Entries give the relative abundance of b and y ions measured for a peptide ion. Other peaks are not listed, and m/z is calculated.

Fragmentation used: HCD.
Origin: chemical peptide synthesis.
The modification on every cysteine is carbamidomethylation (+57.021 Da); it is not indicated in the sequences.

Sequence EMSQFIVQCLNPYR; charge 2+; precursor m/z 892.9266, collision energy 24
peak 175.119 / 0.080 (y1+)
peak 261.090 / 0.080 (b2+)
peak 338.182 / 0.040 (y2+)
peak 348.122 / 0.020 (b3+)
peak 435.235 / 0.730 (y3+)
peak 476.181 / 0.080 (b4+)
peak 525.263 / 0.020 (y8++)
peak 549.278 / 0.420 (y4+)
peak 623.249 / 0.250 (b5+)
peak 655.340 / 0.030 (y10++)
peak 662.362 / 0.130 (y5+)
peak 736.333 / 0.220 (b6+)
peak 762.885 / 0.080 (y12++)
peak 822.393 / 0.440 (y6+)
peak 835.402 / 0.160 (b7+)
peak 950.451 / 0.840 (y7+)
peak 963.460 / 0.070 (b8+)
peak 1049.520 / 1.000 (y8+)
peak 1123.491 / 0.050 (b9+)
peak 1162.604 / 0.520 (y9+)
peak 1236.575 / 0.060 (b10+)
peak 1309.672 / 0.300 (y10+)
peak 1350.618 / 0.070 (b11+)
peak 1437.731 / 0.030 (y11+)
peak 1524.763 / 0.040 (y12+)

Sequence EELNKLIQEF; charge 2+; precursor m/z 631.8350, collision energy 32
peak 166.086 / 1.000 (y1+)
peak 259.092 / 0.380 (b2+)
peak 295.129 / 0.080 (y2+)
peak 372.177 / 0.060 (b3+)
peak 423.187 / 0.140 (y3+)
peak 486.219 / 0.070 (b4+)
peak 536.271 / 0.030 (y4+)
peak 614.314 / 0.080 (b5+)
peak 727.398 / 0.330 (b6+)
peak 777.451 / 0.160 (y6+)
peak 840.483 / 0.210 (b7+)
peak 891.493 / 0.180 (y7+)
peak 968.541 / 0.080 (b8+)
peak 1004.578 / 0.180 (y8+)
peak 1097.584 / 0.030 (b9+)

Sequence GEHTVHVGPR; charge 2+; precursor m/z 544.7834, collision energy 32
peak 175.119 / 0.140 (y1+)
peak 324.130 / 0.350 (b3+)
peak 329.193 / 0.490 (y3+)
peak 425.178 / 0.340 (b4+)
peak 428.262 / 0.270 (y4+)
peak 451.751 / 1.000 (y8++)
peak 565.320 / 0.780 (y5+)
peak 664.389 / 0.770 (y6+)
peak 760.374 / 0.110 (b7+)
peak 765.437 / 0.970 (y7+)
peak 902.495 / 0.080 (y8+)

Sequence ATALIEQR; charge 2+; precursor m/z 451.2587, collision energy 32
peak 173.092 / 0.290 (b2+)
peak 175.119 / 0.150 (y1+)
peak 244.129 / 0.080 (b3+)
peak 273.156 / 0.040 (y4++)
peak 303.178 / 0.310 (y2+)
peak 329.698 / 0.030 (y5++)
peak 357.213 / 0.070 (b4+)
peak 432.220 / 0.520 (y3+)
peak 545.304 / 1.000 (y4+)
peak 658.388 / 0.600 (y5+)
peak 729.425 / 0.820 (y6+)
peak 830.473 / 0.040 (y7+)

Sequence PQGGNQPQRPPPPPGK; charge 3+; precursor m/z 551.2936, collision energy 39
peak 147.113 / 0.200 (y1+)
peak 204.134 / 0.150 (y2+)
peak 226.119 / 0.360 (b2+)
peak 283.140 / 0.050 (b3+)
peak 301.187 / 0.440 (y3+)
peak 340.162 / 0.030 (b4+)
peak 398.240 / 0.560 (y4+)
peak 423.253 / 0.020 (y8++)
peak 454.204 / 0.080 (b5+)
peak 482.241 / 1.000 (b9++)
peak 495.293 / 0.350 (y5+)
peak 530.768 / 0.660 (b10++)
peak 535.809 / 0.150 (y10++)
peak 579.294 / 0.290 (b11++)
peak 582.263 / 0.140 (b6+)
peak 592.345 / 0.150 (y6+)
peak 627.821 / 0.090 (b12++)
peak 656.860 / 0.020 (y12++)
peak 676.347 / 0.010 (b13++)
peak 679.316 / 0.040 (b7+)
peak 685.370 / 0.030 (y13++)
peak 689.398 / 0.190 (y7+)
peak 713.881 / 0.140 (y14++)
peak 777.910 / 0.050 (y15++)
peak 845.499 / 0.040 (y8+)
peak 963.476 / 0.060 (b9+)
peak 973.558 / 0.030 (y9+)
peak 1060.528 / 0.030 (b10+)
peak 1070.611 / 0.330 (y10+)
peak 1157.581 / 0.020 (b11+)
peak 1198.669 / 0.010 (y11+)

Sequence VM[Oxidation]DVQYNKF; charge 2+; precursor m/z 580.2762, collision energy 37
peak 166.086 / 1.000 (y1+)
peak 247.111 / 0.150 (b2+)
peak 294.181 / 0.180 (y2+)
peak 362.138 / 0.380 (b3+)
peak 408.224 / 0.110 (y3+)
peak 461.206 / 0.080 (b4+)
peak 571.287 / 0.100 (y4+)
peak 589.265 / 0.050 (b5+)
peak 699.346 / 0.060 (y5+)
peak 798.414 / 0.050 (y6+)
peak 913.441 / 0.090 (y7+)
peak 1060.477 / 0.030 (y8+)

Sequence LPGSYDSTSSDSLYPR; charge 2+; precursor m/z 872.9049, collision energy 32
peak 175.119 / 0.040 (y1+)
peak 211.144 / 0.100 (b2+)
peak 268.166 / 0.060 (b3+)
peak 272.172 / 0.250 (y2+)
peak 355.198 / 0.070 (b4+)
peak 435.235 / 0.120 (y3+)
peak 518.261 / 0.020 (b5+)
peak 548.319 / 0.030 (y4+)
peak 633.288 / 0.070 (b6+)
peak 635.351 / 0.330 (y5+)
peak 750.378 / 0.060 (y6+)
peak 816.363 / 1.000 (y15++)
peak 821.368 / 0.030 (b8+)
peak 837.410 / 0.140 (y7+)
peak 924.442 / 0.280 (y8+)
peak 1025.490 / 0.240 (y9+)
peak 1110.459 / 0.030 (b11+)
peak 1112.522 / 0.440 (y10+)
peak 1197.491 / 0.020 (b12+)
peak 1227.549 / 0.400 (y11+)
peak 1310.575 / 0.010 (b13+)
peak 1390.612 / 0.270 (y12+)
peak 1473.638 / 0.010 (b14+)
peak 1477.644 / 0.110 (y13+)
peak 1534.666 / 0.340 (y14+)
peak 1631.718 / 0.040 (y15+)

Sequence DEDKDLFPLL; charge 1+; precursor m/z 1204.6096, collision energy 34
peak 245.077 / 0.190 (b2+)
peak 245.186 / 0.060 (y2+)
peak 342.239 / 0.220 (y3+)
peak 360.104 / 0.140 (b3+)
peak 488.199 / 0.190 (b4+)
peak 489.307 / 0.120 (y4+)
peak 603.226 / 1.000 (b5+)
peak 716.310 / 0.470 (b6+)
peak 863.378 / 0.190 (b7+)
peak 960.431 / 0.020 (b8+)
peak 1073.515 / 0.020 (b9+)

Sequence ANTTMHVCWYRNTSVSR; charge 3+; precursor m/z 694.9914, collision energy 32
peak 175.119 / 0.123 (y1+)
peak 186.087 / 0.296 (b2+)
peak 287.135 / 0.099 (b3+)
peak 388.183 / 0.037 (b4+)
peak 491.757 / 0.037 (y8++)
peak 584.797 / 0.062 (y9++)
peak 656.282 / 0.086 (b6+)
peak 663.342 / 0.086 (y6+)
peak 664.812 / 0.519 (y10++)
peak 714.346 / 0.568 (y11++)
peak 755.350 / 0.025 (b7+)
peak 782.875 / 1.000 (y12++)
peak 848.396 / 0.667 (y13++)
peak 898.920 / 0.593 (y14++)
peak 949.443 / 0.457 (y15++)
peak 1006.465 / 0.062 (y16++)

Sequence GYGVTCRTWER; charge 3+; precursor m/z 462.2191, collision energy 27
peak 175.119 / 0.030 (y1+)
peak 221.092 / 0.060 (b2+)
peak 278.114 / 0.030 (b3+)
peak 454.214 / 0.020 (y6++)
peak 490.241 / 0.050 (y3+)
peak 504.738 / 0.160 (y7++)
peak 554.272 / 0.070 (y8++)
peak 582.783 / 1.000 (y9++)

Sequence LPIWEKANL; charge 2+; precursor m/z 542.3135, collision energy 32
peak 132.102 / 0.080 (y1+)
peak 159.095 / 0.060 (Imm-W)
peak 211.144 / 0.780 (b2+)
peak 246.145 / 0.050 (y2+)
peak 317.182 / 0.020 (y3+)
peak 324.228 / 0.070 (b3+)
peak 380.703 / 0.020 (y6++)
peak 445.277 / 0.290 (y4+)
peak 476.766 / 0.040 (b8++)
peak 485.771 / 0.770 (y8++)
peak 510.307 / 0.040 (b4+)
peak 574.320 / 0.280 (y5+)
peak 639.350 / 0.050 (b5+)
peak 760.399 / 1.000 (y6+)
peak 767.445 / 0.030 (b6+)
peak 873.483 / 0.350 (y7+)
peak 952.525 / 0.030 (b8+)
peak 970.536 / 0.130 (y8+)

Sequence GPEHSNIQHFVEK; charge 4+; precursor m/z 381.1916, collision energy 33
peak 147.113 / 1.000 (y1+)
peak 155.081 / 0.250 (b2+)
peak 211.095 / 0.062 (b4++)
peak 261.650 / 0.083 (y4++)
peak 276.155 / 0.708 (y2+)
peak 284.124 / 0.062 (b3+)
peak 330.179 / 0.260 (y5++)
peak 368.175 / 0.062 (b7++)
peak 375.224 / 0.667 (y3+)
peak 383.181 / 0.010 (b10+++)
peak 394.208 / 0.042 (y6++)
peak 413.547 / 0.115 (y10+++)
peak 421.183 / 0.083 (b4+)
peak 450.751 / 0.094 (y7++)
peak 456.562 / 0.021 (y11+++)
peak 459.218 / 0.021 (b12+++)
peak 488.913 / 0.021 (y12+++)
peak 500.733 / 0.135 (b9++)
peak 507.772 / 0.052 (y8++)
peak 508.215 / 0.042 (b5+)
peak 522.292 / 0.688 (y4+)
peak 551.288 / 0.125 (y9++)
peak 574.268 / 0.031 (b10++)
peak 619.817 / 0.042 (y10++)
peak 622.258 / 0.115 (b6+)
peak 659.351 / 0.469 (y5+)
peak 684.339 / 0.010 (y11++)
peak 735.342 / 0.083 (b7+)
peak 787.410 / 0.094 (y6+)
peak 863.401 / 0.104 (b8+)
peak 900.494 / 0.042 (y7+)
peak 1014.537 / 0.010 (y8+)
peak 1101.569 / 0.042 (y9+)

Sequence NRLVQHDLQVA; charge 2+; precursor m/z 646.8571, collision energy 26
peak 189.123 / 0.010 (y2+)
peak 317.182 / 0.030 (y3+)
peak 374.714 / 0.010 (b6++)
peak 430.266 / 0.010 (y4+)
peak 432.228 / 0.120 (b7++)
peak 483.304 / 0.050 (b4+)
peak 488.770 / 0.140 (b8++)
peak 552.799 / 1.000 (b9++)
peak 602.333 / 0.550 (b10++)
peak 611.362 / 0.070 (b5+)
peak 682.352 / 0.040 (y6+)
peak 748.421 / 0.050 (b6+)
peak 810.410 / 0.020 (y7+)
peak 863.448 / 0.070 (b7+)
peak 976.532 / 0.110 (b8+)
peak 1104.591 / 0.020 (b9+)